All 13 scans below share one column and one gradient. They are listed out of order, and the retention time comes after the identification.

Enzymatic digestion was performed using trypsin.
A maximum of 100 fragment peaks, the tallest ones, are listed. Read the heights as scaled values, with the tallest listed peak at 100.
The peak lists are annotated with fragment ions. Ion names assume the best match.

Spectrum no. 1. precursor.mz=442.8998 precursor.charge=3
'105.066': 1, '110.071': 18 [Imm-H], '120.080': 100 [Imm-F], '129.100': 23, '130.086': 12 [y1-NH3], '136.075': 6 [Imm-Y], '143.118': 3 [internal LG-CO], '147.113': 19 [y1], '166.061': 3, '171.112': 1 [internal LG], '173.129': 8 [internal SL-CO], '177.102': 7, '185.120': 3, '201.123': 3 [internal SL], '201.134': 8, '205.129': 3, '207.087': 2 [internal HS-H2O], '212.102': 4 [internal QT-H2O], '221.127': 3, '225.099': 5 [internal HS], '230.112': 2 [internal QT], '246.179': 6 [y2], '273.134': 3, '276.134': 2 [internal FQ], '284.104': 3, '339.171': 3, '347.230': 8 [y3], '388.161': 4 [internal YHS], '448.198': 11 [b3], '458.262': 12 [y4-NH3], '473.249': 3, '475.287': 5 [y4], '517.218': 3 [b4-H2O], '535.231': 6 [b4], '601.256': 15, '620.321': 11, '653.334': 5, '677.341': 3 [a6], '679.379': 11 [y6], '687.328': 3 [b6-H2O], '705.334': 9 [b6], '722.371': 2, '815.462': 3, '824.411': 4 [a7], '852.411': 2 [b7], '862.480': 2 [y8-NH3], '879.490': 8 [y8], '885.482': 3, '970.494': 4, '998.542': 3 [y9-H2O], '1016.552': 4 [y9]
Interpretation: FYHSLGFQTVK
Posterior probability: 99%
Close rivals: nothing close
Recorded at 22.6 min

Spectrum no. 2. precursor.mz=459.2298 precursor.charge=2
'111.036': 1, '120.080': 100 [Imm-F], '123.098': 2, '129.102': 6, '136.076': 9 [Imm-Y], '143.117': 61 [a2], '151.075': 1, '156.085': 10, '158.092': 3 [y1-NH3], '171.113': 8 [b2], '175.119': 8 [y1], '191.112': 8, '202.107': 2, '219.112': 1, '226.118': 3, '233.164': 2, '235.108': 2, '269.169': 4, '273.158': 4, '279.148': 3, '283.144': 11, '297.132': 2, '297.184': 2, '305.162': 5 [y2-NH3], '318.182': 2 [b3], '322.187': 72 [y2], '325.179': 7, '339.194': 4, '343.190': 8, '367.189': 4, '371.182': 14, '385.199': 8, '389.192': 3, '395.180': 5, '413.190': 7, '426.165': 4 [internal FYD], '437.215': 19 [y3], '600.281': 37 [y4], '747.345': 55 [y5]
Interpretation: GLFYDFR
Posterior probability: 99%
Close rivals: nothing close
Recorded at 44.5 min

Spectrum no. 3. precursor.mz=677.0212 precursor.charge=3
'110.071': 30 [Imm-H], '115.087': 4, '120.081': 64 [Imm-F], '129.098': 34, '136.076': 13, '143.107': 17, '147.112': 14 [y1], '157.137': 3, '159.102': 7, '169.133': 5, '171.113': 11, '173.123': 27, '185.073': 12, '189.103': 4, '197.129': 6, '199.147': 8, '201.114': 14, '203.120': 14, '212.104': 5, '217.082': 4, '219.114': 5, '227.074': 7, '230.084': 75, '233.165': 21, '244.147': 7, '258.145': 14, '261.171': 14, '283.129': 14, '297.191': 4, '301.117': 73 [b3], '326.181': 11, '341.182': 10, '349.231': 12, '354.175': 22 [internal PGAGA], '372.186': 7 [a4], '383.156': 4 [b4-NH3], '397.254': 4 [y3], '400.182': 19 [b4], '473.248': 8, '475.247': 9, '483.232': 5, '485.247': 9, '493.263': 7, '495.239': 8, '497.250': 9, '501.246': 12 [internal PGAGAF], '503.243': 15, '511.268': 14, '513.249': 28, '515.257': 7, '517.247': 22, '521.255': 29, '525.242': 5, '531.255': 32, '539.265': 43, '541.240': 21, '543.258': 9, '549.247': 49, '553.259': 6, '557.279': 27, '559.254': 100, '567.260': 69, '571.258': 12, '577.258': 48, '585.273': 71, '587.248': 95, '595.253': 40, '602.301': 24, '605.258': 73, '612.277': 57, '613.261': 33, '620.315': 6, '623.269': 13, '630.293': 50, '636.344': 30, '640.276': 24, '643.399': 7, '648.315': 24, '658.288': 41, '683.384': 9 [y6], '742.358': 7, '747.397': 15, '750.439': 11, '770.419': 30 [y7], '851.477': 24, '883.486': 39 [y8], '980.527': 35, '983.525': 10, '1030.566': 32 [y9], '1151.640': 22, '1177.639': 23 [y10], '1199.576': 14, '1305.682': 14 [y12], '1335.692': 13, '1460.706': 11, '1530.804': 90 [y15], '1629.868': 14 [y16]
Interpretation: DNAVVPGAGAFFISASQHLK
Posterior probability: 99%
Close rivals: nothing close
Recorded at 55.5 min

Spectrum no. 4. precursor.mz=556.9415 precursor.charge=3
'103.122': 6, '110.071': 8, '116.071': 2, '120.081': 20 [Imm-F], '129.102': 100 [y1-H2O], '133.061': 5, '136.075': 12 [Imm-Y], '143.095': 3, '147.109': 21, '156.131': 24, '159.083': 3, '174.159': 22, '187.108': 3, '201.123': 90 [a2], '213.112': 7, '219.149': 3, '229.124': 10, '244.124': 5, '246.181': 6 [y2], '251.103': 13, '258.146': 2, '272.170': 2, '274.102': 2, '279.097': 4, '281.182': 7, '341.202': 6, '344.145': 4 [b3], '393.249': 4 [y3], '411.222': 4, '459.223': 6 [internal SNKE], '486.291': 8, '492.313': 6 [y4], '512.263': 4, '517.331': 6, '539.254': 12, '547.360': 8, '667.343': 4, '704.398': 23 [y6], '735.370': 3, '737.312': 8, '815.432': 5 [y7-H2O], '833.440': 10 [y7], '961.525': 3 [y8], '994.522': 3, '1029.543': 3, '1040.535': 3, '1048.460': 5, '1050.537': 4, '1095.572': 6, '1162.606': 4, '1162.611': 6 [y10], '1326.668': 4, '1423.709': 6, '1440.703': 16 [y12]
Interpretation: DIDYSNKEPDVFVK
Posterior probability: 99%
Close rivals: nothing close
Recorded at 26.7 min

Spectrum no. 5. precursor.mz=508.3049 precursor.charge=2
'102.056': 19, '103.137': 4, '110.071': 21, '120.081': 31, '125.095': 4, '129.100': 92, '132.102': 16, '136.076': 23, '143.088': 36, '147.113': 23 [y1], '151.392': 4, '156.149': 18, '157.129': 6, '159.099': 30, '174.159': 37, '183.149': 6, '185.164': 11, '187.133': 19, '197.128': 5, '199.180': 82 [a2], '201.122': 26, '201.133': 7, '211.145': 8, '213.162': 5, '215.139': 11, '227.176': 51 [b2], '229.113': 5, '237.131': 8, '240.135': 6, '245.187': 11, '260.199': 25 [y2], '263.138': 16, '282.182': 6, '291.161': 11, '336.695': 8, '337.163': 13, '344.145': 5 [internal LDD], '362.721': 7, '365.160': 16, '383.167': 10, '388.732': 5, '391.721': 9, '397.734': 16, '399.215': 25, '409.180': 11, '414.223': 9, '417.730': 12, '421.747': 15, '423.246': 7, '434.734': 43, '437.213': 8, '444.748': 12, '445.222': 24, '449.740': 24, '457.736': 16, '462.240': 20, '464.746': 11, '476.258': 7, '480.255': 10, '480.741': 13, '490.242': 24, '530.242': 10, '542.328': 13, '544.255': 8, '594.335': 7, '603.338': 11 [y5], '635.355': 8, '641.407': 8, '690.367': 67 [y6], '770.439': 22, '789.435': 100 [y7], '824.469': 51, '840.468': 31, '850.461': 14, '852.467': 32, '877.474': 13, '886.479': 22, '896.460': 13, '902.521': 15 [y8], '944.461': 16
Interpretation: LLVSLDDLK
Posterior probability: 99%
Close rivals: nothing close
Recorded at 48.0 min

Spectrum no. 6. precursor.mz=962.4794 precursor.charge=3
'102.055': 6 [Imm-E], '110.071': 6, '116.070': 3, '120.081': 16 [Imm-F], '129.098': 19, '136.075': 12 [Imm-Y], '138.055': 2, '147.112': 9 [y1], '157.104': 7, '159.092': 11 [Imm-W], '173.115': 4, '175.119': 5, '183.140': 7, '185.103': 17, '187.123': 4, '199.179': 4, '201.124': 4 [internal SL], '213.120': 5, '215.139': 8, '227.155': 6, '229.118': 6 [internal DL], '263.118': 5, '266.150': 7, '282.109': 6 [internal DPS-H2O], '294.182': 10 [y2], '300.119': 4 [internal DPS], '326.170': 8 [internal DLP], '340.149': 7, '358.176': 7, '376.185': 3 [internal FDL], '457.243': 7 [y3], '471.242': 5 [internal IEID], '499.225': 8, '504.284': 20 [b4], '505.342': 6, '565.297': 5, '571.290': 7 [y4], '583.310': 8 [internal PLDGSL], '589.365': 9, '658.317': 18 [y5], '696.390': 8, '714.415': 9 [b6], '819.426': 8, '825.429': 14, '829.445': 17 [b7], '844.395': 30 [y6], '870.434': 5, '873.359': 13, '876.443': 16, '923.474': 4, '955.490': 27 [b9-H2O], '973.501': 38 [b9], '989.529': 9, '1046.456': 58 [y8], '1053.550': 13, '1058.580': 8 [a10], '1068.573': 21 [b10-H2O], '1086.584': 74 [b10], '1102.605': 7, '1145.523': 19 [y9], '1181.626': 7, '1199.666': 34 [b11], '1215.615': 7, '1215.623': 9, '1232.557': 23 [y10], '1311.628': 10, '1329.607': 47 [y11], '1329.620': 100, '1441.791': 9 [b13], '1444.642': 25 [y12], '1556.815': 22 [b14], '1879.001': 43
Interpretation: KFDLPLDGSLIEIDPSVSDWSNYFK
Posterior probability: 99%
Close rivals: nothing close
Recorded at 84.7 min

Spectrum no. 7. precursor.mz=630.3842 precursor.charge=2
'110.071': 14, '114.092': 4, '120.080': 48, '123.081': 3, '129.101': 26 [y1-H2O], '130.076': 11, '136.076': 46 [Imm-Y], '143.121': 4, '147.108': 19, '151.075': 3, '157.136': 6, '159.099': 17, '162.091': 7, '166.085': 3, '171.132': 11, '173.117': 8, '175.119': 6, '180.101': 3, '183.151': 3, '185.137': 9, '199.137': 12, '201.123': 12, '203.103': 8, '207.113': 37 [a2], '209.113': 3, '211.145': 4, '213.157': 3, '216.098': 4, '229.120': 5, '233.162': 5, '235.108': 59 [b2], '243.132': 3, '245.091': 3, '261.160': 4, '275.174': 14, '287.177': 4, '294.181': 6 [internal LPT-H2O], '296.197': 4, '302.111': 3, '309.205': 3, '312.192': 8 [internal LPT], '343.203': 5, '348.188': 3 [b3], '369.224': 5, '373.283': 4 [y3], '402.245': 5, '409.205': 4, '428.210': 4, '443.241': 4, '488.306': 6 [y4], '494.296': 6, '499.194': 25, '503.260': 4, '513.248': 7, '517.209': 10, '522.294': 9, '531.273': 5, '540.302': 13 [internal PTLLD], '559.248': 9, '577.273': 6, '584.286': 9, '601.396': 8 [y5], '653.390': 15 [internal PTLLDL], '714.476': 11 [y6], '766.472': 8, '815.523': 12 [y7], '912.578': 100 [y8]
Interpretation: YALPTLLDLLK
Posterior probability: 99%
Close rivals: nothing close
Recorded at 85.1 min

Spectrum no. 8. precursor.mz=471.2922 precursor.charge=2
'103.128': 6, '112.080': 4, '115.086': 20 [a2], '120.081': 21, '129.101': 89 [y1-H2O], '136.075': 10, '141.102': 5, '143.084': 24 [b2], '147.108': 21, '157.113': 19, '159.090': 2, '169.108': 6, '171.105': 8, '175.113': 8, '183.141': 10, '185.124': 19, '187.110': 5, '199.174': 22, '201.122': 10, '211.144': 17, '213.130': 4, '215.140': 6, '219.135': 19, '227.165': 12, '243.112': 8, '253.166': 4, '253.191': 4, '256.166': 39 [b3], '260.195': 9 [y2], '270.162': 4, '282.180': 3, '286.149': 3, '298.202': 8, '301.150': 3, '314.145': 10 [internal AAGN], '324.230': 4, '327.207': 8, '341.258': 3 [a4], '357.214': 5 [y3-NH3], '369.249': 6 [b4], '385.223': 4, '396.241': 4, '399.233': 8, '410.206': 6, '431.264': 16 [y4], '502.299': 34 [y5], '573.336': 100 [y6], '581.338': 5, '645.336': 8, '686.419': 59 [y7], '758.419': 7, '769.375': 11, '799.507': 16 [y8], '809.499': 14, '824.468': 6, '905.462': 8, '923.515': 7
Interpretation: AALLAAGNIK
Posterior probability: 99%
Close rivals: nothing close
Recorded at 21.7 min

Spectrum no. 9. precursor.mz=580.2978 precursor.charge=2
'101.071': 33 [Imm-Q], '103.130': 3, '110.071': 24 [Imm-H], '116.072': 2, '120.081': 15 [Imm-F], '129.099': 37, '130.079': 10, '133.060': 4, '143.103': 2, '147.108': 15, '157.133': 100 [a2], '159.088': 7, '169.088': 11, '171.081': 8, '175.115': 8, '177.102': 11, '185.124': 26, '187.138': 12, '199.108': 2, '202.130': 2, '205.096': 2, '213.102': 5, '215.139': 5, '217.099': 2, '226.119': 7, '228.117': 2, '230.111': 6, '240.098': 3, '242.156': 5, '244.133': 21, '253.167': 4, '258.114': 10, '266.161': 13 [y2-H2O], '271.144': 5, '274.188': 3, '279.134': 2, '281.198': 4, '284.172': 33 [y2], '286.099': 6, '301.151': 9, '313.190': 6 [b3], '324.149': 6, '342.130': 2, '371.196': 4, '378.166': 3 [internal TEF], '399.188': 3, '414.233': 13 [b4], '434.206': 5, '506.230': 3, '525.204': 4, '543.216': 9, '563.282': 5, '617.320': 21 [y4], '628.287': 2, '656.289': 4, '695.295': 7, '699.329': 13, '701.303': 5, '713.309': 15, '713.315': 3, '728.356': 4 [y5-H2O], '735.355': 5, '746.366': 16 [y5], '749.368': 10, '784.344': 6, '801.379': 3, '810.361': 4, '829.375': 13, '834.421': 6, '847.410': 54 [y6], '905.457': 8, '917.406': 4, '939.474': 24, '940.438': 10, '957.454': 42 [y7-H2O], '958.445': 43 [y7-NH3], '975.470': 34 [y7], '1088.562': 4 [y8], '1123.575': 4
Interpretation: AIQTEFWHK
Posterior probability: 99%
Close rivals: nothing close
Recorded at 20.9 min

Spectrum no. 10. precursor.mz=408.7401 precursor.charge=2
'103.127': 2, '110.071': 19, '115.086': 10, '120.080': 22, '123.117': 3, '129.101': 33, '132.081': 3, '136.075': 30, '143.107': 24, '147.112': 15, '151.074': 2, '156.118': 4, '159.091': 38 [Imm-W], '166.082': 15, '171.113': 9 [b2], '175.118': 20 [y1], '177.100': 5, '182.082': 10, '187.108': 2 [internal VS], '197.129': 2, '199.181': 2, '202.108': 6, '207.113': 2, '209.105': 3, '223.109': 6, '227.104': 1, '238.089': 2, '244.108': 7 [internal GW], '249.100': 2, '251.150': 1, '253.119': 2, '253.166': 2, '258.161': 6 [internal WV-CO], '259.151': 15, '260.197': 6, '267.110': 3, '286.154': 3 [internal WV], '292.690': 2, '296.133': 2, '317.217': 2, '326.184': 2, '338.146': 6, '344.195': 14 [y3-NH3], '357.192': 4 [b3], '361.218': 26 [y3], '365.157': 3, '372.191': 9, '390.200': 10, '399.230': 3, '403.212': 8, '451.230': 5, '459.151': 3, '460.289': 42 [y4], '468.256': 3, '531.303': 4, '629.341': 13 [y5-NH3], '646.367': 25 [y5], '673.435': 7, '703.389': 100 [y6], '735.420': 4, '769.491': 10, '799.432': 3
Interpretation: IGWVVSR
Posterior probability: 98%
Close rivals: nothing close
Recorded at 26.7 min

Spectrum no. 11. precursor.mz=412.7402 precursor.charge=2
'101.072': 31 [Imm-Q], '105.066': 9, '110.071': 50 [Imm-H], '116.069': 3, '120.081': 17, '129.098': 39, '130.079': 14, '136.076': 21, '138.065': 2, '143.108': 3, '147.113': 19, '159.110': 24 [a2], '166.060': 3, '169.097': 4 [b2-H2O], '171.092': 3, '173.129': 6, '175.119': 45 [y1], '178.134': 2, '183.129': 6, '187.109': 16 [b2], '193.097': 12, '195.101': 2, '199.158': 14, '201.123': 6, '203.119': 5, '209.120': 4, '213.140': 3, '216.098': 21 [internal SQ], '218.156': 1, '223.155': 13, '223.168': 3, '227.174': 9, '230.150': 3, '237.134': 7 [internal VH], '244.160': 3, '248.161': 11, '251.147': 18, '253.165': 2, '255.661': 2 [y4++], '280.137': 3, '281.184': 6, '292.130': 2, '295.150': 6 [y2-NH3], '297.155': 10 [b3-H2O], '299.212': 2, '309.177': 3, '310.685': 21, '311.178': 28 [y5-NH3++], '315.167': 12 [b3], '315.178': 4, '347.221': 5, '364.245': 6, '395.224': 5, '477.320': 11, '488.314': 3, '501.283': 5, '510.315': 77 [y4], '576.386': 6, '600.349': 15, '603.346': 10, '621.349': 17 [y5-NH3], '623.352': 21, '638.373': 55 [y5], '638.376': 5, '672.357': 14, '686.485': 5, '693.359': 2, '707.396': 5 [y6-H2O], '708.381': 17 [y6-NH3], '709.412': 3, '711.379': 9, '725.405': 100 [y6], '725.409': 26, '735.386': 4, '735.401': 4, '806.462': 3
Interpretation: VSQVVHR
Posterior probability: 90%
Close rivals: nothing close
Recorded at 9.4 min

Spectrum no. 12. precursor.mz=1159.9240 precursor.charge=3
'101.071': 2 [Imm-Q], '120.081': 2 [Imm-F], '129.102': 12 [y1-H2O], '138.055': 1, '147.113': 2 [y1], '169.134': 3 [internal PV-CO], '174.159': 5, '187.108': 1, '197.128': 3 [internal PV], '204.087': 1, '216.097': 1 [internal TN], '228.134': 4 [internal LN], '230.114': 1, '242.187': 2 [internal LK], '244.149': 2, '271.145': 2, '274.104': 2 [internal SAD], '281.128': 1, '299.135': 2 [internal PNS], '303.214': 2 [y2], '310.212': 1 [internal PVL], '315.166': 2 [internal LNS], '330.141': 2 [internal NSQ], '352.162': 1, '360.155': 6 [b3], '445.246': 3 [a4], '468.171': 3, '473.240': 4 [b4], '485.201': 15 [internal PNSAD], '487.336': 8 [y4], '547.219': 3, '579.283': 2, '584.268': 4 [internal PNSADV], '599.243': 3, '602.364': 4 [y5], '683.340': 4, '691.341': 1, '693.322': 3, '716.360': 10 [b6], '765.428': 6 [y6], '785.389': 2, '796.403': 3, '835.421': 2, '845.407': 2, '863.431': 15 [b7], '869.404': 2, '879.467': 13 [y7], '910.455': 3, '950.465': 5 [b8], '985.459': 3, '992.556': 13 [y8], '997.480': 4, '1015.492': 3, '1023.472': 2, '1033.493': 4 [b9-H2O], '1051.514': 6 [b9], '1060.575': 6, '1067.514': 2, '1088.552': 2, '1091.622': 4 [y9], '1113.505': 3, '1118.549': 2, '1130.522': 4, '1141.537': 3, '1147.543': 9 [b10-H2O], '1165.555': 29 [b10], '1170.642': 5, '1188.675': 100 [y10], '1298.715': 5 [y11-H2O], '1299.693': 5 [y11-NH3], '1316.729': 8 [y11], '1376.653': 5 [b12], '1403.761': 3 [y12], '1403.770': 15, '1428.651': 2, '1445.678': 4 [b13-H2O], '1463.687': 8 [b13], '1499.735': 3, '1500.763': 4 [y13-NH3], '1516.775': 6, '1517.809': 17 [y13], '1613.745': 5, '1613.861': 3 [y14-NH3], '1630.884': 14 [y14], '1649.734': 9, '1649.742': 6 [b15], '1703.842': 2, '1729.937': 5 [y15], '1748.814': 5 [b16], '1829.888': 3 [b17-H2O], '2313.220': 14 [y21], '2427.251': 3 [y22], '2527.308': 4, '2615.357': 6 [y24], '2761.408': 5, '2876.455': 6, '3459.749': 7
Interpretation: [Gln->pyro-Glu]-QFTLKDFSTNPNSADVVLNSQPVLNYDALRK
Posterior probability: 99%
Close rivals: nothing close
Recorded at 63.4 min

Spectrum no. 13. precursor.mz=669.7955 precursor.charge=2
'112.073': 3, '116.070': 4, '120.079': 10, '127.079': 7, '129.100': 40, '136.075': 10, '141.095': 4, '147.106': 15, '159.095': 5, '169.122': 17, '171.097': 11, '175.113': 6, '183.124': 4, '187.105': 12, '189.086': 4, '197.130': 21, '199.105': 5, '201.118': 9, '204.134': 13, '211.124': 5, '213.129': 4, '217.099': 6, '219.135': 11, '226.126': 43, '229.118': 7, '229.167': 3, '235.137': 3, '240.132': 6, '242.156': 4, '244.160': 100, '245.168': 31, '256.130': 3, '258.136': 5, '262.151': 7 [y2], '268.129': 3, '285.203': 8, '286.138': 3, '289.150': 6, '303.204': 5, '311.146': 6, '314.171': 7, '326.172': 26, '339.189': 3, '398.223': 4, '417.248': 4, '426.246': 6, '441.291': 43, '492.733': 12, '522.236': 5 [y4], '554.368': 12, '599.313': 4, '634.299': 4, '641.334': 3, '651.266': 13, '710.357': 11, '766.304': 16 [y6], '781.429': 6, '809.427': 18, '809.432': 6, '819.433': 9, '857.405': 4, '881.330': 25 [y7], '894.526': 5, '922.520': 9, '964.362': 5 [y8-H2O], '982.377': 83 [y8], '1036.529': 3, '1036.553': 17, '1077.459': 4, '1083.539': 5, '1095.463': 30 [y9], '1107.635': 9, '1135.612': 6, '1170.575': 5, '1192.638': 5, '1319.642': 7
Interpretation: GSVITDDEMESR
Posterior probability: 99%
Close rivals: nothing close
Further peaks fit a co-eluting peptide: APSTYGGGLSVSSR [z=2] - b3 256.130, y9 819.433, y11 1083.539, y12 1170.575
Recorded at 11.9 min